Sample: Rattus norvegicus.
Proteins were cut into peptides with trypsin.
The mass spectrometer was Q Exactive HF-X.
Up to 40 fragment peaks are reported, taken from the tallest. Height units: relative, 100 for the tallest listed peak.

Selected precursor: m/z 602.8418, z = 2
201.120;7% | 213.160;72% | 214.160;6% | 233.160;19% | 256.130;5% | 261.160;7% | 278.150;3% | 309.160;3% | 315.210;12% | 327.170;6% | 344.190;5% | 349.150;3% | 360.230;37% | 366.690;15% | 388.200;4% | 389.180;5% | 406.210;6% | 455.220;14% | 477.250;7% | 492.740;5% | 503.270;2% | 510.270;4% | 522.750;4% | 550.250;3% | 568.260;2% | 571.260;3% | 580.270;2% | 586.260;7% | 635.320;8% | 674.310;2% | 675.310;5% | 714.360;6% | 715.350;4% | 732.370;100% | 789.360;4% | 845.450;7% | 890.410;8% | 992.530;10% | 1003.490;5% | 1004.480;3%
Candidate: VIFIPGTAQMK (99%)
Molecular formula: C56H93N13O14S
Theoretical neutral mass: 1203.6686 Da
Error: +0.4 ppm
Backbone bonds with an ion: 7 of 10
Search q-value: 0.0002
Ions assigned:
201.120;7% n/a | 213.160;72% b2 | 214.160;6% n/a | 233.160;19% n/a | 256.130;5% int. PGT | 261.160;7% int. IF | 278.150;3% y2 | 309.160;3% y6-H2O++ | 315.210;12% n/a | 327.170;6% n/a | 344.190;5% n/a | 349.150;3% n/a | 360.230;37% b3 | 366.690;15% y7++ | 388.200;4% y3-H2O | 389.180;5% y3-NH3 | 406.210;6% y3 | 455.220;14% n/a | 477.250;7% y4 | 492.740;5% n/a | 503.270;2% n/a | 510.270;4% n/a | 522.750;4% n/a | 550.250;3% n/a | 568.260;2% n/a | 571.260;3% n/a | 580.270;2% n/a | 586.260;7% n/a | 635.320;8% y6 | 674.310;2% n/a | 675.310;5% n/a | 714.360;6% y7-H2O | 715.350;4% y7-NH3 | 732.370;100% y7 | 789.360;4% n/a | 845.450;7% y8 | 890.410;8% n/a | 992.530;10% y9 | 1003.490;5% n/a | 1004.480;3% n/a